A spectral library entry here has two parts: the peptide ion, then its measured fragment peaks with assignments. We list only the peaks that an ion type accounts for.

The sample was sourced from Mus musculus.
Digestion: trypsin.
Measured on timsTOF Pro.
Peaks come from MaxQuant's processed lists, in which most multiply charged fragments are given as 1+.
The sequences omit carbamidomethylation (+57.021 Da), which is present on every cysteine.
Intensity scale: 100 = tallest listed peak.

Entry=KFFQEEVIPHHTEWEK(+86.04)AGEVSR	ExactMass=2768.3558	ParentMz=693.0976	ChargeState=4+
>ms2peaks
(361.22 4) y3
(490.26 4) y4
(530.26 1) y5-NH3
(541.60 1) b13^3
(547.28 24) y5
(618.32 26) y6
(760.71 1) b18^3
(809.38 3) b6
(832.45 10) y7
(908.45 4) b7
(961.50 2) y8
(1021.53 2) b8
(1076.52 1) b16^2
(1147.58 2) y9
(1392.71 2) b11
(1622.79 7) b13
(1730.83 2) y14-H2O
(1748.84 11) y14
(1780.88 1) a14
(1808.88 6) b14
(1937.92 24) b15
(2124.05 4) a16
(2152.06 30) b16
(2223.09 25) b17
(2769.37 100) precursor
$$$$
Confidence: 90%

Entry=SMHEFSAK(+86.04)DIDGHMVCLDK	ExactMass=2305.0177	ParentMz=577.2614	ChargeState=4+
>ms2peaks
(262.14 3) y2
(480.23 2) y8^2
(485.18 3) b4
(506.24 4) y12^3
(529.92 6) y13^3
(537.75 7) y9^2
(634.32 4) y5
(701.27 7) b6-H2O
(719.28 9) b6
(765.36 6) y6
(772.31 4) b7-H2O
(785.87 3) y13-NH3^2
(790.33 6) b7
(794.38 7) y13^2
(959.45 2) y8
(966.41 4) b16^2
(1119.48 2) b9
(1187.56 4) y10
(1302.58 100) y11
(1516.71 30) y12
$$$$
Confidence: 90%